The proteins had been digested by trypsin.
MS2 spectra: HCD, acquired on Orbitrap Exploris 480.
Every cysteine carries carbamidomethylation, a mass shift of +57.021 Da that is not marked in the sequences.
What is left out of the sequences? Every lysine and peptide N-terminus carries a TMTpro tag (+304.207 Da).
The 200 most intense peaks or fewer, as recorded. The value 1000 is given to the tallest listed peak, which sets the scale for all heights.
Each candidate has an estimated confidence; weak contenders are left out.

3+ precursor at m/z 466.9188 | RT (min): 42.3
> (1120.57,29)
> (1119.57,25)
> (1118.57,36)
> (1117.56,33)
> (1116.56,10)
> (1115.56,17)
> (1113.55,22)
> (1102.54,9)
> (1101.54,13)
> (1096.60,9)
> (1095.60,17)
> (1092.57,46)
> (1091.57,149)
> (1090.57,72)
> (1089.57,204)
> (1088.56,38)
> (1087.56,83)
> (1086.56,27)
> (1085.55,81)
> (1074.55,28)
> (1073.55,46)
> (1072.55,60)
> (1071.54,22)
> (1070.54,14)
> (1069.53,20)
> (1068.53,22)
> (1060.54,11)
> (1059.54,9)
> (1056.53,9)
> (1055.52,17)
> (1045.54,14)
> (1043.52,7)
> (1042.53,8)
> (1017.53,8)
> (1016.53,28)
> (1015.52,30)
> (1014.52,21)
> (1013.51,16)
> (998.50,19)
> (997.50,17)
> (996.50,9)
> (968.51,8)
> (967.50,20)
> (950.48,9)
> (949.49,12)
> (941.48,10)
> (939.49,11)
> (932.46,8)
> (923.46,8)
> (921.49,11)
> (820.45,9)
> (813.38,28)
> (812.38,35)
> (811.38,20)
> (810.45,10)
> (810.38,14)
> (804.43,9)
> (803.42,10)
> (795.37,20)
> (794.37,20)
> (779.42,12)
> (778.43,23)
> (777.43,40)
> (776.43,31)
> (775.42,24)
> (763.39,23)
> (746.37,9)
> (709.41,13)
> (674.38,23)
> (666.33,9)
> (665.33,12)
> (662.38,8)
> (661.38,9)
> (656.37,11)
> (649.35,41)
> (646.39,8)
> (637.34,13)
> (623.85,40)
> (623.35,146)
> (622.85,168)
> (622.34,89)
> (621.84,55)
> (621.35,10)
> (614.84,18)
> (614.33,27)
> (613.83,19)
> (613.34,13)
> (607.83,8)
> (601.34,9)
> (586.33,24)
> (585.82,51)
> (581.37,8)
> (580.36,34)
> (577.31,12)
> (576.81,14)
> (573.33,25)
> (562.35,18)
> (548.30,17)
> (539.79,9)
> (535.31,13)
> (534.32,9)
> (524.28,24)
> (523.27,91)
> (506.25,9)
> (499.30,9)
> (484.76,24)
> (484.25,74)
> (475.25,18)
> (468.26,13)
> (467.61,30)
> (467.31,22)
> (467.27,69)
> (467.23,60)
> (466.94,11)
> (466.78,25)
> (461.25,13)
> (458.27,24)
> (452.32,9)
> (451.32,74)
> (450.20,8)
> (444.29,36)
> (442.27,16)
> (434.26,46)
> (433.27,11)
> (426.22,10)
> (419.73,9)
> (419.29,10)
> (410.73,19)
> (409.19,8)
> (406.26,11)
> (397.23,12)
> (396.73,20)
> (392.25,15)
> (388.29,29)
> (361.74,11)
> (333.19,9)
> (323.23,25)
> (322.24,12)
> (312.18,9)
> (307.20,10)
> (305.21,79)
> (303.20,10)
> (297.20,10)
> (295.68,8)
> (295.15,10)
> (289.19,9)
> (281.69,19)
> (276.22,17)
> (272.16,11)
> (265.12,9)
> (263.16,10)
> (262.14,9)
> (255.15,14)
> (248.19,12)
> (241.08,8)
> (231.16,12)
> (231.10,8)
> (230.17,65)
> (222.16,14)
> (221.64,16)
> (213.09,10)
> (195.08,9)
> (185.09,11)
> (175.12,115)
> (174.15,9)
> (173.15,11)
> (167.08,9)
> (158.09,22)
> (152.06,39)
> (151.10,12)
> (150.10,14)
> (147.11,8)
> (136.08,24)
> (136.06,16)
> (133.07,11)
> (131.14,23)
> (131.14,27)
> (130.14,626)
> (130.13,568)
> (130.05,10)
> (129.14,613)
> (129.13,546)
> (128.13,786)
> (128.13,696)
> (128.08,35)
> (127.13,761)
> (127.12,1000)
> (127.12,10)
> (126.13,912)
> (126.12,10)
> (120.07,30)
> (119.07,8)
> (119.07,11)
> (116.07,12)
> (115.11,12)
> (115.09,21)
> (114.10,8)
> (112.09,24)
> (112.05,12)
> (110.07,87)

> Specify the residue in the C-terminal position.
It is arginine (R).

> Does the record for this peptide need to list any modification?
The answer is no.

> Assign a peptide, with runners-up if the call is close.
ETNNIPNHR
Probability: 99%

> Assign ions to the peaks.
y1 +R	175.12
y2 +H	312.18
y3 +N	426.22
y4 +P	523.27
y4 2+	262.14
b1 +E	434.26
b2 +T	535.31
b3 +N	649.35
b4 +N	763.39
y1-NH3	158.09
y2-NH3	295.15
y3-NH3	409.19
y4-NH3	506.25
b4-NH3	746.37
a1	406.26
a3	621.35
immonium H	110.07
immonium R-NH3	112.09
cleaved tag	305.21
tag reporter	126.12
tag reporter	126.13
tag reporter	127.12
tag reporter	127.13
tag reporter	128.13
tag reporter	128.13
tag reporter	129.13
tag reporter	129.14
tag reporter	130.13
tag reporter	130.14
tag reporter	131.14
tag reporter	131.14
y4 iso1	524.28